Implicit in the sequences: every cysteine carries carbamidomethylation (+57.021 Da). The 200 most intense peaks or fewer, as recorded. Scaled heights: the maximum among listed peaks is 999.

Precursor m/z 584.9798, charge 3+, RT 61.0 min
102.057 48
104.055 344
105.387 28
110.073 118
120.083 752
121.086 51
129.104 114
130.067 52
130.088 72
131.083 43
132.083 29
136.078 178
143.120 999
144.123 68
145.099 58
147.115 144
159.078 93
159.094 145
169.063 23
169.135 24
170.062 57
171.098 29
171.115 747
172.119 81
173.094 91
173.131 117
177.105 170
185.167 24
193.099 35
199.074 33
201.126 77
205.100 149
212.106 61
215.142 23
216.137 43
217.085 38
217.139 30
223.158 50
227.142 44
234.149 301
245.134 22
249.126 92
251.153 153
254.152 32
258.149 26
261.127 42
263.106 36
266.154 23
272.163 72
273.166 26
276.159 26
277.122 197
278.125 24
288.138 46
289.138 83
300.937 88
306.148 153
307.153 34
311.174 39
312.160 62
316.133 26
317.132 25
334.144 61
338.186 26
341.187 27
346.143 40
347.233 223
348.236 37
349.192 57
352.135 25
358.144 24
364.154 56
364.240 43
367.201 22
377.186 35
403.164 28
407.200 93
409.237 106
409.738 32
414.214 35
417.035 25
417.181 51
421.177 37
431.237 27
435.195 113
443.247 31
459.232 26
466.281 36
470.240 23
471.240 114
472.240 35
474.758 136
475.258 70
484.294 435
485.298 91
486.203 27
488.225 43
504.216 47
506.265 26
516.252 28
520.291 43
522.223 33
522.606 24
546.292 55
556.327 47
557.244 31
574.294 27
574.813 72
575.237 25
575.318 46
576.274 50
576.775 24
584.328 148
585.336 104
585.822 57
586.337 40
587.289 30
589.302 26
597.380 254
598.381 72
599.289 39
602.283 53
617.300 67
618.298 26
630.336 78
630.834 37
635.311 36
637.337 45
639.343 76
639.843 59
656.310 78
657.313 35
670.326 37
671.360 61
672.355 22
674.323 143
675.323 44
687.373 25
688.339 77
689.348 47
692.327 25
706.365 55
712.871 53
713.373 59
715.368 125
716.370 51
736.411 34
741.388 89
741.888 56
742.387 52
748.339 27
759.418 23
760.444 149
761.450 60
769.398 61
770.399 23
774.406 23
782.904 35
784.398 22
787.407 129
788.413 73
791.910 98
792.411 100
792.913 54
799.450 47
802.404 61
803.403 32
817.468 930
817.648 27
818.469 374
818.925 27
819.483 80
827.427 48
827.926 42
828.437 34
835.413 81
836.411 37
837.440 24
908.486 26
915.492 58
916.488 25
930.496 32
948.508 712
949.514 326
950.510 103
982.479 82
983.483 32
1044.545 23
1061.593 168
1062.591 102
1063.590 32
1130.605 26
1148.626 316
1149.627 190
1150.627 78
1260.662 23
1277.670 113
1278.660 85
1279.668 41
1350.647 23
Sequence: VATGFESLMGYLHLSK (0.99)
Calculated monoisotopic mass: 1751.8916 Da
Error: +14.8 ppm
Matched intensity: 75%
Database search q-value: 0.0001
Protein match: Mini-ribonuclease 3 (mrnC, A0AAW9JSM2)
Residues: 99-114
Species: Carnobacterium maltaromaticum
Measured neutral mass: 1751.918 Da
Stretches of unproven order: none
Fragment assignments:
mz,ion
102.057,immonium E
104.055,immonium M
110.073,immonium H
120.083,immonium F
121.086,immonium F 13C
129.104,y1-H2O
130.088,y1-NH3
131.083,TG-CO internal
136.078,immonium Y
143.120,a2
144.123,a2 13C
145.099,AT-CO internal
147.115,y1
159.078,TG internal
171.115,b2
172.119,b2 13C
173.094,AT internal
173.131,SL-CO internal
177.105,GF-CO internal
199.074,ES-H2O internal
201.126,SL internal
205.100,GF internal
216.137,y2-H2O
217.085,ES internal
217.139,LM-CO internal
223.158,LH-CO internal
234.149,y2
245.134,LM internal
249.126,FE-CO internal
251.153,LH internal
254.152,b3-H2O
272.163,b3
273.166,b3 13C
277.122,FE internal
278.125,FE internal 13C
288.138,TGF-H2O internal
306.148,TGF internal
307.153,TGF internal 13C
311.174,b4-H2O
316.133,GFE-H2O internal
334.144,GFE internal
338.186,HLS internal
346.143,FES-H2O internal
347.233,y3
348.236,y3 13C
352.135,MGY internal
364.154,FES internal
364.240,LHL internal
377.186,ATGF internal
409.237,y7^2
409.738,y7^2 13C
421.177,GFES internal
435.195,TGFE internal
466.281,y4-H2O
471.240,GYLH internal
472.240,GYLH internal 13C
474.758,y8^2
475.258,y8^2 13C
484.294,y4
485.298,y4 13C
574.813,y10^2
575.318,y10^2 13C
587.289,b6-H2O
597.380,y5
598.381,y5 13C
630.336,y11-H2O^2
630.834,y11-H2O^2 13C
639.343,y11^2
639.843,y11^2 13C
674.323,b7-H2O
675.323,b7-H2O 13C
692.327,b7
712.871,y12^2
713.373,y12^2 13C
741.388,y13^2
741.888,y13^2 13C
742.387,y13^2 13C2
760.444,y6
761.450,y6 13C
782.904,y14-H2O^2
787.407,b8-H2O
788.413,b8-H2O 13C
791.910,y14^2
792.411,y14^2 13C
792.913,y14^2 13C2
799.450,y7-H2O
817.468,y7
818.469,y7 13C
827.427,y15^2
827.926,y15^2 13C
930.496,y8-H2O
948.508,y8
949.514,y8 13C
950.510,y8 13C2
1061.593,y9
1062.591,y9 13C
1063.590,y9 13C2
1148.626,y10
1149.627,y10 13C
1150.627,y10 13C2
1277.670,y11

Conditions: The sample: material: bacterial cells; medium: meat simulation medium; time: exponential growth phase. The proteins were cleaved with trypsin. Instrument used: Q Exactive HF-X. Fragmentation used: HCD.